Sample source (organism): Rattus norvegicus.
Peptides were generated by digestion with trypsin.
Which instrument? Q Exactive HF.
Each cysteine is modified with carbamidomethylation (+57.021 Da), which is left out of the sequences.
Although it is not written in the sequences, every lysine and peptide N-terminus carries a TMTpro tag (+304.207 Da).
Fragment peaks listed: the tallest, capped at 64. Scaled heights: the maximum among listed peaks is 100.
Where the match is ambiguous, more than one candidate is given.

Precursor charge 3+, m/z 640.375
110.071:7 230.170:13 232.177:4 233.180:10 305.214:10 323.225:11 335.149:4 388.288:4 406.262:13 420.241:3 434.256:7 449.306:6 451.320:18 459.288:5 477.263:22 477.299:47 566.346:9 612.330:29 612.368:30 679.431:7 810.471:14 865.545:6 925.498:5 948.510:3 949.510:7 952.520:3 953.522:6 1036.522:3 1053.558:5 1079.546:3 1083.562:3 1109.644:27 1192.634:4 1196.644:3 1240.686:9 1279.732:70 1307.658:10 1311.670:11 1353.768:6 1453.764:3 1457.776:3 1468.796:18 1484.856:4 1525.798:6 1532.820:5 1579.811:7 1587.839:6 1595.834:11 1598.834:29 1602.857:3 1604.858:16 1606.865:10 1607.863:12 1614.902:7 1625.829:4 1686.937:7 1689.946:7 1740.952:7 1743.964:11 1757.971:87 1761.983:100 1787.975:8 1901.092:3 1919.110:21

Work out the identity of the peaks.
451.320,y1
566.346,y2
679.431,y3
810.471,y4
925.498,y5
1053.558,y6
434.256,b1
1109.644,b4
1240.686,b5
1353.768,b6
1468.796,b7
1036.522,y6-17
612.330,b5-17(2+)
406.262,a1
1919.110,p
305.214,tag ion

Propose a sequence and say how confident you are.
EKQDMLDK (near certain)

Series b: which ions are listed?
b1, b4, b5, b6 and b7.